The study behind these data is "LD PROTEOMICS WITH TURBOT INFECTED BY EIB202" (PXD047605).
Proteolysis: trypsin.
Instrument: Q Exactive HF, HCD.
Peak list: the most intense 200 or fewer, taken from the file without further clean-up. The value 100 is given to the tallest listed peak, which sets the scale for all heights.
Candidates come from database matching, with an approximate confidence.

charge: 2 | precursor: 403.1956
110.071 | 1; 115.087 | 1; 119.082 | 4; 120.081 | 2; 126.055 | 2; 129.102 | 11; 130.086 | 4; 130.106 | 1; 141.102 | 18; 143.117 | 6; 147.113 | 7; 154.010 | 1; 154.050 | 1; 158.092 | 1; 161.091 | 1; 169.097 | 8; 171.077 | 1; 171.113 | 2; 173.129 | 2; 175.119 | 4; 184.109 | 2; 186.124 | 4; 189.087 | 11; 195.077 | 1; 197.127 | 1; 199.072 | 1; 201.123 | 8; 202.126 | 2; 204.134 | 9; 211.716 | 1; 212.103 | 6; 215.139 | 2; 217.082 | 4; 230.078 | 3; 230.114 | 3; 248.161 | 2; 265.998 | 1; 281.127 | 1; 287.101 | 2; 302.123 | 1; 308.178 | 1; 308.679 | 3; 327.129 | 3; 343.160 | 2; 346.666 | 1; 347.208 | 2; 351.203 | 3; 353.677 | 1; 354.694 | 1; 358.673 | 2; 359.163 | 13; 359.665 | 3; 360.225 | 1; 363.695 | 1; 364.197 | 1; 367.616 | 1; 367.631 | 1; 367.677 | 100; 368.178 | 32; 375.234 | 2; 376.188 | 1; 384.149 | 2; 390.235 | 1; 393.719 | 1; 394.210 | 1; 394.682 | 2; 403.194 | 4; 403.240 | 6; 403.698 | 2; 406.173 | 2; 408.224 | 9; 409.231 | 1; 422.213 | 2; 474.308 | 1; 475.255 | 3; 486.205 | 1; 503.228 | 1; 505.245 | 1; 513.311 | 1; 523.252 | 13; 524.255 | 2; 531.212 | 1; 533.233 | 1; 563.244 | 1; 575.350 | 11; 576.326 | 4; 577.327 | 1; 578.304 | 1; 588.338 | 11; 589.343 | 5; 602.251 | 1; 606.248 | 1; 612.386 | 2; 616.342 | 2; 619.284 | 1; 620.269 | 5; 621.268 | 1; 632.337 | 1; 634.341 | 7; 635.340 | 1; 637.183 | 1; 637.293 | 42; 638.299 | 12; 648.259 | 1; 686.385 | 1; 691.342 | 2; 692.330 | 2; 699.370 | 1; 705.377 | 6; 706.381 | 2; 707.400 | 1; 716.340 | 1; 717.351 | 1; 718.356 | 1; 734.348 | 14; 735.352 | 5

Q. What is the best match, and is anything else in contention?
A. APNDGFGK, probability 0.99

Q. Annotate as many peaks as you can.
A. y1 = 147.113, y2 = 204.134, y3 = 351.203, y4 = 408.224, y5 = 523.252, y6 = 637.293, y7 = 734.348, y7++ = 367.677, b2 = 169.097, b6 = 602.251, y1-H2O = 129.102, y1-NH3 = 130.086, y2-H2O = 186.124, y5-H2O = 505.245, y6-H2O = 619.284, y6-NH3 = 620.269, y7-H2O = 716.340, y7-H2O++ = 358.673, y7-NH3++ = 359.163, a2 = 141.102, precursor-NH3++ = 394.682, precursor++ = 403.194, int. PN-CO = 184.109, int. PN = 212.103, int. ND = 230.078, int. NDG = 287.101, int. PND = 327.129, int. PNDG = 384.149, immonium F = 120.081, y1-H2O iso1 = 130.106, y7-NH3++ iso1 = 359.665, y7++ iso1 = 368.178, precursor++ iso1 = 403.698, y4 iso1 = 409.231, y5 iso1 = 524.255, y6-NH3 iso1 = 621.268, y6 iso1 = 638.299, y7 iso1 = 735.352